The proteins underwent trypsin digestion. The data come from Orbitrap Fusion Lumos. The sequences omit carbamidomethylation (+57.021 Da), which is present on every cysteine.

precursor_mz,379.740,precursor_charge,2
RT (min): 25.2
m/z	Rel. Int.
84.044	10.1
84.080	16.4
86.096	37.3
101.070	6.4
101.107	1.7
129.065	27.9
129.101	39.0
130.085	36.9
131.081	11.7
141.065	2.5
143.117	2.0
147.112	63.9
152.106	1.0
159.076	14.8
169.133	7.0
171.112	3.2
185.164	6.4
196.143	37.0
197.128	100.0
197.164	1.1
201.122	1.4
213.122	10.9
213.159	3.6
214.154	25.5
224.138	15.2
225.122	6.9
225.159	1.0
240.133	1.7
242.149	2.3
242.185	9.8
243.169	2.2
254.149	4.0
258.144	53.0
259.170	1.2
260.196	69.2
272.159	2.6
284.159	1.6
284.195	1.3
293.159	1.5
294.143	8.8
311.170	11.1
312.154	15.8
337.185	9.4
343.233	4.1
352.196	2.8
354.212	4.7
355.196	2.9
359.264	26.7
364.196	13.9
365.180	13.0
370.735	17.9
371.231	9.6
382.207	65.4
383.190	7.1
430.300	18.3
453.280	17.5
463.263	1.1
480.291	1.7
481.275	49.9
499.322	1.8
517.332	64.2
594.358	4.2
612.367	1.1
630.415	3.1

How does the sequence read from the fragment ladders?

For the precursor at m/z 379.740 in charge state 2+, the neutral mass is 757.465 Da.

Beginning at water plus a proton (19.018), read the y ions from the C-terminus:
y1 147.112: +128.094 = K
y2 260.196: +113.084 = L/I
y3 359.264: +99.068 = V
y4 430.300: +71.036 = A
y5 517.332: +87.032 = S
y6 630.415: +113.083 = L/I
The last y ion falls 128.06 short of MH+, which corresponds to Q

b series, N-terminal end first, starting from the mass of a proton (1.007):
b2 242.149: +241.142 = a gap that could be L/I + Q
b 612.367: +370.218 = an unresolved gap
Gap from the last b ion to MH+ - H2O: 128.10 = K

Peptide match QISAVLK; calc. mass 757.470 Da. The masses do not tell L from I, so that choice is not read from the ladders.

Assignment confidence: secure
Annotated peaks: Q-NH3 immonium at 84.044, K-NH3 immonium at 84.080, L/I immonium at 86.096, a1 at 101.070, K immonium at 101.107, y1-H2O at 129.101, y1-NH3 at 130.085, int(SA-CO) at 131.081, int(SA-H2O) at 141.065, int(AV-CO) at 143.117, y1 at 147.112, int(SA) at 159.076, int(AV) at 171.112, int(VL-CO) at 185.164, int(IS) at 201.122, int(VL) at 213.159, a2 at 214.154, b2-H2O at 224.138, b2-NH3 at 225.122, int(SAV-H2O) at 240.133, b2 at 242.149, y2-H2O at 242.185, y2-NH3 at 243.169, int(ISA-H2O) at 254.149, int(SAV) at 258.144, y5++ at 259.170, y2 at 260.196, int(ISA) at 272.159, int(AVL) at 284.195, b3-H2O at 311.170, b3-NH3 at 312.154, y3 at 359.264, parent-H2O++ at 370.735, parent-NH3++ at 371.231, b4-H2O at 382.207, b4-NH3 at 383.190, y4 at 430.300, b5-H2O at 481.275, y5-H2O at 499.322, y5 at 517.332, b6-H2O at 594.358, b6 at 612.367, y6 at 630.415